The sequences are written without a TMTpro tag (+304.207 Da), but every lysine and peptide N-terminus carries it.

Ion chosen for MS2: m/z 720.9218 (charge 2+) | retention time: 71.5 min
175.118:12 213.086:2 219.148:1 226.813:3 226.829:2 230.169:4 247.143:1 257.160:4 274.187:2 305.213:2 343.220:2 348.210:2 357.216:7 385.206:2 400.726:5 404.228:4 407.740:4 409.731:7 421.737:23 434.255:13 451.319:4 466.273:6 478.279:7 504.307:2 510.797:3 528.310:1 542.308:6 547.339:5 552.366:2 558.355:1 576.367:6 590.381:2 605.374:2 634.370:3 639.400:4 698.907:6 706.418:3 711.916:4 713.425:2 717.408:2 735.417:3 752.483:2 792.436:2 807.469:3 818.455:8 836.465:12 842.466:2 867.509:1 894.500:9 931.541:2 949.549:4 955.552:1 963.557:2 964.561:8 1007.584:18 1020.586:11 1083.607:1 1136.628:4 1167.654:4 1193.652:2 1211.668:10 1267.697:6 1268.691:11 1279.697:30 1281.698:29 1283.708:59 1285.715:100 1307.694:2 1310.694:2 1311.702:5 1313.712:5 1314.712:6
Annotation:
- 1007.58: y9
- 434.26: b1
- 836.47: b5
- 175.12: y1
- 1020.59: b7
- 894.50: y8
- 818.46: b5-H2O
- 547.34: b2
- 711.92: precursor-H2O 2+
- 1167.65: b8
- 949.55: b6
- 404.23: y3-NH3
- 257.16: y2-NH3
- 634.37: b3
- 807.47: y7
- 735.42: b4
- 706.42: y6
- 931.54: b6-H2O
- 605.37: y5
- 305.21: whole tag
- 274.19: y2
- 717.41: b4-H2O
Best match: EISTTIAFVR
Chance of being right: 99%
Formula: C59[13C]7H110N14[15N]2O19
Theoretical neutral mass: 1439.8309 Da
Error: -1.3 ppm
Share of listed intensity explained: 24%
Cleavages seen: 9 of 9
Residues whose order the peaks leave open: none

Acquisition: Digest: trypsin. The experiment used Orbitrap Fusion Lumos as its mass spectrometer.